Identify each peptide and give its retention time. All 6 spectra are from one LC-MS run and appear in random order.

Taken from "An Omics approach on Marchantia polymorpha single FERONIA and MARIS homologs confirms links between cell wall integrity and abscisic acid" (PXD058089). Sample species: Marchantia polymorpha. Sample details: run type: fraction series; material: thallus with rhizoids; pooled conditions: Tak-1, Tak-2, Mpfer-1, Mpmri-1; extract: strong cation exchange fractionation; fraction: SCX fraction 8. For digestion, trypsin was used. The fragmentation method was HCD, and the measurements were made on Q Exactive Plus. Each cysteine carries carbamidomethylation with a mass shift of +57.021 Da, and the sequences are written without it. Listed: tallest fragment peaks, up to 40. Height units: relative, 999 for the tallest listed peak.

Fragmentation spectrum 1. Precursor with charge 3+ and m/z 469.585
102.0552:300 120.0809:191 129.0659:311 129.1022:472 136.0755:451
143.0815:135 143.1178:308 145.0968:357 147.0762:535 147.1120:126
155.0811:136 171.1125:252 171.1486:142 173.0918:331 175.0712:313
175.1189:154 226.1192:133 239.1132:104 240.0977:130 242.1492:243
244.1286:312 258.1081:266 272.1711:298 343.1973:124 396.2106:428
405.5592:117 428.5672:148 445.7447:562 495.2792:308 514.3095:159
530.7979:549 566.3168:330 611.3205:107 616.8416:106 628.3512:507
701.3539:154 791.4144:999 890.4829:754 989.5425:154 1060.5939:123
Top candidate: SSTAAVVYNNKPR
Match probability: 99%
Peaks accounted for:
- 136.0755: immonium Y
- 143.0815: internal AA
- 143.1178: internal AV-CO
- 145.0968: internal TA-CO
- 147.0762: a2
- 155.0811: internal TA-H2O
- 171.1125: internal AV
- 173.0918: internal TA
- 175.0712: b2
- 175.1189: y1
- 226.1192: internal TAA-H2O
- 242.1492: internal AAV
- 244.1286: internal TAA
- 258.1081: b3-H2O
- 272.1711: y2
- 343.1973: internal TAAV
- 396.2106: y6^2
- 445.7447: y7^2
- 495.2792: y8^2
- 514.3095: y4
- 530.7979: y9^2
- 566.3168: y10^2
- 611.3205: y5-NH3
- 616.8416: y11^2
- 628.3512: y5
- 791.4144: y6
- 890.4829: y7
- 989.5425: y8
- 1060.5939: y9
Recorded at 26.5 min

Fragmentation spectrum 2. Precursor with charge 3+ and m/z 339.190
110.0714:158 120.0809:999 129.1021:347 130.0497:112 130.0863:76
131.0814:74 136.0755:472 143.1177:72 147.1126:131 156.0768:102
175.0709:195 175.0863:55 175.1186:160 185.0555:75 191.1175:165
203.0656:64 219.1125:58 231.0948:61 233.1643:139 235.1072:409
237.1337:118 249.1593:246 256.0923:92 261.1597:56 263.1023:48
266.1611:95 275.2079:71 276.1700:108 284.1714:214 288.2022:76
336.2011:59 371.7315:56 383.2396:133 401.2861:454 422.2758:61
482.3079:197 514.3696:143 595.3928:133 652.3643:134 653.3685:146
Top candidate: DSAFLVVHK
Match probability: 99%
Peaks accounted for:
- 110.0714: immonium H
- 120.0809: immonium F
- 129.1021: y1-H2O
- 130.0863: y1-NH3
- 147.1126: y1
- 175.0709: a2
- 185.0555: b2-H2O
- 203.0656: b2
- 256.0923: b3-H2O
- 266.1611: y2-H2O
- 284.1714: y2
- 336.2011: internal VVH
- 371.7315: y6^2
- 383.2396: y3
- 482.3079: y4
- 595.3928: y5
Recorded at 48.8 min

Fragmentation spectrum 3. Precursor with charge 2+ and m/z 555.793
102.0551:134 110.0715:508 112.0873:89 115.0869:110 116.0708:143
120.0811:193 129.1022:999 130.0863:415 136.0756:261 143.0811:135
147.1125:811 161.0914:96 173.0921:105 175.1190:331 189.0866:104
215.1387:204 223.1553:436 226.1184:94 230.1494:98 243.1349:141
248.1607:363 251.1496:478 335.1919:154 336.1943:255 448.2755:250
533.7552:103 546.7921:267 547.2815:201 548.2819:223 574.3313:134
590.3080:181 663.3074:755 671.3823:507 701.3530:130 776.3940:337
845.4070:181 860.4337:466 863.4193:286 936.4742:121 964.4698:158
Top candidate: RLYDDLSTK
Match probability: 99%
Peaks accounted for:
- 112.0873: immonium R-NH3
- 129.1022: y1-H2O
- 130.0863: y1-NH3
- 136.0756: immonium Y
- 147.1125: y1
- 161.0914: internal ST-CO
- 189.0866: internal ST
- 230.1494: y2-H2O
- 248.1607: y2
- 335.1919: y3
- 448.2755: y4
- 546.7921: prec-H2O^2
- 547.2815: prec-NH3^2
- 548.2819: b4
- 663.3074: b5
- 776.3940: b6
- 845.4070: b7-H2O
- 863.4193: b7
- 936.4742: y8-H2O
- 964.4698: b8
Recorded at 36.3 min

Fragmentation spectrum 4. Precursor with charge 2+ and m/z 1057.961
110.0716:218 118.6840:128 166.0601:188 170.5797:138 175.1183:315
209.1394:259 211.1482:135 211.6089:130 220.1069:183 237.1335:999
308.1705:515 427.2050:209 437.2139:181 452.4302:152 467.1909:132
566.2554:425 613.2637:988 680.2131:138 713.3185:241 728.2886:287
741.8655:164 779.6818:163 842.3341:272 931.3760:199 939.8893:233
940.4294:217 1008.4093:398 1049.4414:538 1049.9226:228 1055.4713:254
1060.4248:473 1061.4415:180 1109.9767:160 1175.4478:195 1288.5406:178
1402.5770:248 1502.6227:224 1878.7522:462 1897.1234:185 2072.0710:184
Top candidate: VHAEEFNLDAFNN(deam)GEHDR
Match probability: 99%
Peaks accounted for:
- 110.0716: immonium H
- 175.1183: y1
- 209.1394: a2
- 237.1335: b2
- 308.1705: b3
- 427.2050: y3
- 437.2139: b4
- 566.2554: b5
- 613.2637: y5
- 713.3185: b6
- 728.2886: y6
- 842.3341: y7
- 931.3760: y16-NH3^2
- 939.8893: y16^2
- 940.4294: b8
- 1008.4093: y17^2
- 1049.4414: prec-NH3^2
- 1055.4713: b9
- 1060.4248: y9
- 1175.4478: y10
- 1288.5406: y11
- 1402.5770: y12
- 1502.6227: b13
- 1878.7522: y16
Recorded at 69.6 min

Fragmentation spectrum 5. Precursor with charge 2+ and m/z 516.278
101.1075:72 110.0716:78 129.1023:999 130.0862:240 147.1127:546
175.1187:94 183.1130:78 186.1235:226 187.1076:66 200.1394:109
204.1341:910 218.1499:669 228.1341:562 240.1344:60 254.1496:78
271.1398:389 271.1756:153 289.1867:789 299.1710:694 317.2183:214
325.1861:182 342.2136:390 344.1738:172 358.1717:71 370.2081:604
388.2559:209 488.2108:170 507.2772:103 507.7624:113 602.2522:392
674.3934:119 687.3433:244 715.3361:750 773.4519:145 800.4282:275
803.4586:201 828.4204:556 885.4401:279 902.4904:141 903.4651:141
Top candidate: TRDN(deam)NLLGK
Match probability: 90%
Also possible: TRDNN(deam)LLGK (prob. 5%)
The peaks do not settle the modification site.
Peaks accounted for (best match):
- 101.1075: immonium K
- 129.1023: y1-H2O
- 130.0862: y1-NH3
- 147.1127: y1
- 186.1235: y2-H2O
- 187.1076: y2-NH3
- 204.1341: y2
- 317.2183: y3
- 358.1717: b6^2
- 488.2108: b4
- 507.2772: prec-H2O^2
- 507.7624: prec-NH3^2
- 602.2522: b5
- 687.3433: a6
- 715.3361: b6
- 800.4282: a7
- 828.4204: b7
- 885.4401: b8
Recorded at 22.8 min

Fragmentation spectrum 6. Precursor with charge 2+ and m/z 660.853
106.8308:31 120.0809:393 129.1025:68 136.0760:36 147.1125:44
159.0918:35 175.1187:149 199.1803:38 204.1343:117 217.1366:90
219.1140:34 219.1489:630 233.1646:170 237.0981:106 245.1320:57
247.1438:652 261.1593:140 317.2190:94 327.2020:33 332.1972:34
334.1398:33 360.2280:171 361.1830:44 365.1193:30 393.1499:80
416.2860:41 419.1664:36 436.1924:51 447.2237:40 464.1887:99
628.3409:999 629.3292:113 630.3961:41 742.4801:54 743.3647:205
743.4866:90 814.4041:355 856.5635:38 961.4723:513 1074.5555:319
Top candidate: FVIFADPAVADR
Match probability: 99%
Peaks accounted for:
- 120.0809: immonium F
- 175.1187: y1
- 219.1140: internal FA
- 219.1489: a2
- 233.1646: internal IF-CO
- 247.1438: b2
- 261.1593: internal IF
- 332.1972: internal IFA
- 334.1398: internal FAD
- 360.2280: b3
- 361.1830: y3
- 447.2237: internal IFAD
- 628.3409: y6
- 743.3647: y7
- 814.4041: y8
- 961.4723: y9
- 1074.5555: y10
Recorded at 82.4 min